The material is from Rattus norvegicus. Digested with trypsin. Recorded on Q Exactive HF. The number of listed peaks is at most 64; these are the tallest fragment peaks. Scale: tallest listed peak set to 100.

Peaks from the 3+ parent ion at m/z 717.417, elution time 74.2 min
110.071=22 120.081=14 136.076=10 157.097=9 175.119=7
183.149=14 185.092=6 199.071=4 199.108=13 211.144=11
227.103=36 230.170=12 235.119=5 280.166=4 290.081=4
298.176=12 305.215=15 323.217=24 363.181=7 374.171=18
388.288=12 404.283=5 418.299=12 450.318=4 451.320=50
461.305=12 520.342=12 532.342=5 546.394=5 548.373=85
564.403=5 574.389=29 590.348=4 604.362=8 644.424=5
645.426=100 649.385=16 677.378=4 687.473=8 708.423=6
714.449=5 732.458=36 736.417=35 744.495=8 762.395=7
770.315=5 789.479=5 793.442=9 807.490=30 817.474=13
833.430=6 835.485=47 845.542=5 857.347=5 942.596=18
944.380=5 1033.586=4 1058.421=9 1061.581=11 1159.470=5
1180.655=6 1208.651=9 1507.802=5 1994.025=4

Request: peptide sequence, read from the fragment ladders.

Charge 3+ and m/z 717.417 put the neutral mass of the precursor at 2149.229 Da.

Starting from water plus a proton (19.018), the y series reads from the C-terminus:
y1 451.320: +432.302 = K(+304.21)
y2 548.373: +97.053 = P
y3 645.426: +97.053 = P
y4 732.458: +87.032 = S
y5 845.542: +113.084 = L/I
y6 942.596: +97.054 = P
From the end of the y ladder to the whole peptide (MH+): 1207.64 = a stretch that the mass alone does not identify

Here is the b series, read from the N-terminus and starting from a proton (1.007):
b2 520.342: +519.335 = a gap (could be K(+304.21) + S, in either order)
b3 649.385: +129.043 = E
b4 736.417: +87.032 = S
b5 835.485: +99.068 = V
b7 1061.581: +226.096 = a gap (could be E + P, in either order)
b8 1208.651: +147.070 = F

The steps fix <gap 519.335>ESV<gap 226.096>FPLSPPK(+304.21), where a mass stands for residues that they leave open. I and L are not distinguished.

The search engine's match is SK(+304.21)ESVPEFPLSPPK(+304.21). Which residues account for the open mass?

- SK(+304.21): calculated 519.334, observed 519.335
- PE: calculated 226.095, observed 226.096
Peptide mass: 2149.228 Da (calculated).

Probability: 0.99
Peak annotations: y1+ at 451.320 | y2+ at 548.373 | y3+ at 645.426 | y3++ at 323.217 | y4+ at 732.458 | y5+ at 845.542 | y6+ at 942.596 | b2+ at 520.342 | b3+ at 649.385 | b4+ at 736.417 | b5+ at 835.485 | b7+ at 1061.581 | b8+ at 1208.651 | y4-H2O+ at 714.449 | b5-H2O+ at 817.474 | a4+ at 708.423 | a5+ at 807.490 | a7+ at 1033.586 | a8+ at 1180.655 | internal-SP-CO at 157.097 | internal-PL-CO at 183.149 | internal-SP at 185.092 | internal-PE-CO at 199.108 | internal-PL at 211.144 | internal-PE at 227.103 | internal-PLS-H2O at 280.166 | internal-PLS at 298.176 | internal-PEF at 374.171 | immonium F at 120.081 | tag ion at 305.215